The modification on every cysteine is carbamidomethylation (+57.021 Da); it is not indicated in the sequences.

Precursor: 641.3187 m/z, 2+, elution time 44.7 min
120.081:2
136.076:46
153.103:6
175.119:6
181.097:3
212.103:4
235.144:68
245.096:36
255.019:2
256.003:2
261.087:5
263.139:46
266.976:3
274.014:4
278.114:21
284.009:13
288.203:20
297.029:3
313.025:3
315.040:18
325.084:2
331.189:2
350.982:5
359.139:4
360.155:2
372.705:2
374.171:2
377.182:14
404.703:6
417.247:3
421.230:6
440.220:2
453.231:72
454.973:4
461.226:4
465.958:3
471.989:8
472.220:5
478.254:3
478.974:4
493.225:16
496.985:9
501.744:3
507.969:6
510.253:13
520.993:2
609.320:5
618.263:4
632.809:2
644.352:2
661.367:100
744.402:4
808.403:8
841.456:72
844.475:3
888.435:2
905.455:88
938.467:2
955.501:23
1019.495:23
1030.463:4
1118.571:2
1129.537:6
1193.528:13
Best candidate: VYNPM[Oxidation]PFELR
Conf.: 0.99
Mods: oxidation on M5
Elemental formula: C59H88N14O16S
Monoisotopic mass: 1280.6223 Da
Error: +0.4 ppm
Explained intensity: 82%
Cleavages seen: 7 of 9
Protein: Trafficking protein particle complex subunit 9 (TRAPPC9, Q96Q05)
Neutral mass: 1280.623 Da
Residues the ladder does not order: V1-Y2, P6-F7
Fragment annotation: y1 +R at 175.119 | y2 +L at 288.203 | y3 +E at 417.247 | y5 +PF at 661.367 | y5²⁺ at 331.189 | y6 +M[Oxidation] at 808.403 | y6²⁺ at 404.703 | y7 +P at 905.455 | y7²⁺ at 453.231 | y8 +N at 1019.495 | y8²⁺ at 510.253 | b2 +VY at 263.139 | b3 +N at 377.182 | y6-CH4SO at 744.402 | y6-CH4SO²⁺ at 372.705 | y7-CH4SO at 841.456 | y7-NH3 at 888.435 | y7-CH4SO²⁺ at 421.230 | y8-CH4SO at 955.501 | y8-CH4SO²⁺ at 478.254 | y8-NH3²⁺ at 501.744 | b3-NH3 at 360.155 | a2 at 235.144 | precursor-CH4SO²⁺ at 609.320 | precursor-NH3²⁺ at 632.809 | NP internal at 212.103 | PM[Oxidation] internal at 245.096 | YN internal at 278.114 | NPM[Oxidation] internal at 359.139 | PFE internal at 374.171 | PM[Oxidation]PFE internal at 618.263 | imm F at 120.081 | imm Y at 136.076

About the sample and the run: The sample was sourced from Homo sapiens. Fragmentation: HCD.